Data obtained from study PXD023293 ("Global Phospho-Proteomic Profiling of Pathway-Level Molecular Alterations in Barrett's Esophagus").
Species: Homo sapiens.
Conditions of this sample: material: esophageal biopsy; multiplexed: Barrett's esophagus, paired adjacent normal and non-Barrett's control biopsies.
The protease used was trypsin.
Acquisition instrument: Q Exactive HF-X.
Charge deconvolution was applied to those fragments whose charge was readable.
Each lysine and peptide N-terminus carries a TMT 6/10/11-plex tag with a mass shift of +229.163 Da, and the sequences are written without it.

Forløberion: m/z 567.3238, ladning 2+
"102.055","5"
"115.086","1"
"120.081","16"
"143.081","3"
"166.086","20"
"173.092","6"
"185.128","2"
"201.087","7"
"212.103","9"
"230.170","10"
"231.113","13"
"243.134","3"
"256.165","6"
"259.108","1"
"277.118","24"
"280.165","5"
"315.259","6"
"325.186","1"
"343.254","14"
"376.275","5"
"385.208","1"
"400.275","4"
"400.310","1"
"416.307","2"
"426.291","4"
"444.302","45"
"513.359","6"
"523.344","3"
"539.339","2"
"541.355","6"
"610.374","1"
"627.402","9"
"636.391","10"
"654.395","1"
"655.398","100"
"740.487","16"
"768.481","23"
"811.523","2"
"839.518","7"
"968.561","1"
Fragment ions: y(1)+ +F 166.086 | b(1)+ +I 343.254 | b(2)+ +T 444.302 | b(3)+ +P 541.355 | b(4)+ +N 655.398 | b(5)+ +L 768.481 | b(6)+ +A 839.518 | b(7)+ +E 968.561 | y(2)-H2O+ 277.118 | b(2)-H2O+ 426.291 | b(3)-H2O+ 523.344 | a(1)+ 315.259 | a(2)+ 416.307 | a(3)+ 513.359 | a(4)+ 627.402 | a(5)+ 740.487 | a(6)+ 811.523 | int AE-CO 173.092 | int LA 185.128 | int AE 201.087 | int PN 212.103 | int PNL 325.186 | imm. E 102.055 | imm. F 120.081 | intact tag 230.170
Ranking: {"ITPNLAEF": "confident"}
Precursor mass error: -0.1 ppm | Intensity explained: 85% | Cleavages seen: 7 of 7 | Protein's organism: Homo sapiens | Measured neutral mass: 1132.633 Da | Order not shown by the fragments: none